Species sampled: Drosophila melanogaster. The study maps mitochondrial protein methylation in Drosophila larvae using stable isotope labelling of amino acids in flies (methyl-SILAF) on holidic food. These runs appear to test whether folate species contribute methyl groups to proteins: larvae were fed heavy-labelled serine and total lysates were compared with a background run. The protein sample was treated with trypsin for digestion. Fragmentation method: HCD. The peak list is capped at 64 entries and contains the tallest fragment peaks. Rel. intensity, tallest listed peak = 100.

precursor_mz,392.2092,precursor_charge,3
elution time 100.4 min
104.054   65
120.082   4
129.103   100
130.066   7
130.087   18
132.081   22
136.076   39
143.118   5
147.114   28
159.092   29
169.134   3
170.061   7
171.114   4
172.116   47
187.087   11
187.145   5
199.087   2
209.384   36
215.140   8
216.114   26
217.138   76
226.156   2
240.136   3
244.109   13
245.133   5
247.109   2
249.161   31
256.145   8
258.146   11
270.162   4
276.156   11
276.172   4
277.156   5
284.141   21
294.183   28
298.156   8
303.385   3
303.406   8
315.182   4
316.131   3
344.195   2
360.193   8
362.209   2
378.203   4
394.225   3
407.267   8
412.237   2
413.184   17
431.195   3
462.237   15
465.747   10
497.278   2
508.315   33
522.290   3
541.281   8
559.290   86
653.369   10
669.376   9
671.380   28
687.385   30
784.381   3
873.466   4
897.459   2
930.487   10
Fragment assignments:
ion	m/z
y1 +K	147.114
y2 +E	276.156
y3 +W	462.237
y4 +P	559.290
y5 +K	687.385
y5^2+	344.195
y6 +W	873.466
y7 +G	930.487
y7^2+	465.747
y8^2+ +L	522.290
b2 +ML	245.133
y1-H2O	129.103
y1-NH3	130.087
y2-H2O	258.146
y4-H2O	541.281
y5-H2O	669.376
b3-H2O	284.141
a2	217.138
internal LG-CO	143.118
internal LG	171.114
internal GW-CO	216.114
internal KP	226.156
internal GW	244.109
internal WK	315.182
internal WE	316.131
internal WKP	412.237
internal PWE	413.184
immonium M	104.054
immonium W	159.092
Candidates, best first:
1. MLGWKPWEK (0.99)
Molecular formula: C57H83N13O12S
Monoisotopic mass: 1173.6005 Da
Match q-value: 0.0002
Observed mass: 1173.606 Da